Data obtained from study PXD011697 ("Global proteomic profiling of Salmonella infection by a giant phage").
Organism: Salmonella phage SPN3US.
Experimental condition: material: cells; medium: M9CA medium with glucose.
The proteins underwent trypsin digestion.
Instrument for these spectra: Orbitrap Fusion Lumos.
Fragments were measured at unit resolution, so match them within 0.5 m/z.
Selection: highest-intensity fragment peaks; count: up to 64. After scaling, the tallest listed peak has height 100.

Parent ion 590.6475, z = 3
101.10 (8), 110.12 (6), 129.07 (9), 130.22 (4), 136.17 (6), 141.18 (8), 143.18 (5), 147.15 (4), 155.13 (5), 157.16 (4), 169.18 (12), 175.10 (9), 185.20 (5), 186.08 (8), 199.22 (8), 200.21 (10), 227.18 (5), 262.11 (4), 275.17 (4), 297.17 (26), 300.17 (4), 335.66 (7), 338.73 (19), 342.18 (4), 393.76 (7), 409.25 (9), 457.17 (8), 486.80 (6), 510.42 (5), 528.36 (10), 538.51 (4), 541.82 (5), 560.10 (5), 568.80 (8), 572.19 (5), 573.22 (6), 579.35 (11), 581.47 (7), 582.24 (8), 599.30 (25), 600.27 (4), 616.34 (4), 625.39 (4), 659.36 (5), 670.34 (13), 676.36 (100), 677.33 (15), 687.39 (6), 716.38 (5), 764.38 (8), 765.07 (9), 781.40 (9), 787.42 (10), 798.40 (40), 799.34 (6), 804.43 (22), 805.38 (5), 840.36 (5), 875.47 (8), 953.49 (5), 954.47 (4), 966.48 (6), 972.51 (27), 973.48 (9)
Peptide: KDNVAAAQPAQPGLFSR (confidence 99%)
Modifications: none
Chemical formula: C77H124N24O24
Calculated mass: 1768.9220 Da
Precursor error: -0.8 ppm
Intensity explained: 63%
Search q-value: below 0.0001
Ions assigned:
101.10 8 a1
110.12 6 unknown
129.07 9 unknown
130.22 4 unknown
136.17 6 unknown
141.18 8 unknown
143.18 5 unknown
147.15 4 unknown
155.13 5 unknown
157.16 4 unknown
169.18 12 unknown
175.10 9 y1
185.20 5 unknown
186.08 8 unknown
199.22 8 unknown
200.21 10 unknown
227.18 5 b2-NH3
262.11 4 y2
275.17 4 unknown
297.17 26 unknown
300.17 4 b6++
335.66 7 b7++
338.73 19 y6++
342.18 4 unknown
393.76 7 unknown
409.25 9 y3
457.17 8 b4
486.80 6 y9++
510.42 5 unknown
528.36 10 b5
538.51 4 unknown
541.82 5 unknown
560.10 5 unknown
568.80 8 unknown
572.19 5 unknown
573.22 6 unknown
579.35 11 y5
581.47 7 unknown
582.24 8 b6-NH3
599.30 25 b6
600.27 4 b6 isotope
616.34 4 unknown
625.39 4 unknown
659.36 5 y6-NH3
670.34 13 b7
676.36 100 y6
677.33 15 y6 isotope
687.39 6 unknown
716.38 5 unknown
764.38 8 unknown
765.07 9 unknown
781.40 9 b8-NH3
787.42 10 y7-NH3
798.40 40 b8 or b16++
799.34 6 unknown
804.43 22 y7
805.38 5 y7 isotope
840.36 5 unknown
875.47 8 y8
953.49 5 unknown
954.47 4 unknown
966.48 6 b10
972.51 27 y9
973.48 9 y9 isotope